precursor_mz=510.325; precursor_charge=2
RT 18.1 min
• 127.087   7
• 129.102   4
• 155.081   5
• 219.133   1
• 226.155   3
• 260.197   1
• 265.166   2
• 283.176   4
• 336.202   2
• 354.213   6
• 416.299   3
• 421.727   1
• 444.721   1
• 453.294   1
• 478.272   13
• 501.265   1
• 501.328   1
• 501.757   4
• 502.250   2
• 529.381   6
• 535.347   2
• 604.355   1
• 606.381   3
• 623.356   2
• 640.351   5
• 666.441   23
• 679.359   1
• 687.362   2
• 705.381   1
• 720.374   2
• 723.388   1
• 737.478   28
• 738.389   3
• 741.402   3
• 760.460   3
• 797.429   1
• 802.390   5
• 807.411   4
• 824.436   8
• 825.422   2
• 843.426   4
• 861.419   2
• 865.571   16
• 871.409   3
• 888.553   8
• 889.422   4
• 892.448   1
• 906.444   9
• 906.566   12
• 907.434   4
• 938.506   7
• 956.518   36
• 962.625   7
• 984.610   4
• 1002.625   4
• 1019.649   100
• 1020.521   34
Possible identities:
1. GPKAHIRKL: good, 90%
Molecular formula: C46H82N16O10; Intensity explained: 53%; Backbone bonds with an ion: 8 of 8; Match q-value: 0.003; Protein's organism: Homo sapiens; Order not shown by the fragments: none
Annotated peaks:
127.087 a2
155.081 b2
260.197 y2
265.166 b3-H2O
283.176 b3
336.202 b4-H2O
354.213 b4
416.299 y3
529.381 y4
535.347 internal HIRK
604.355 b6
666.441 y5
737.478 y6
760.460 b7
865.571 y7
888.553 b8
962.625 y8
1019.649 prec

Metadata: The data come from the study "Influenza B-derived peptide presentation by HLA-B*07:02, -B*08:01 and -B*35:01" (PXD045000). Taxon: Homo sapiens. Sample details: strain: C1R.B*07:02; material: B-lymphoblastoid cells; genotype: transfected with HLA-B*07:02; treatment: uninfected; extract: HLA class I peptides immunopurified with W6/32 antibody; fraction: pool 9. The analysis was done without digesting the sample with a protease. The data come from Q Exactive.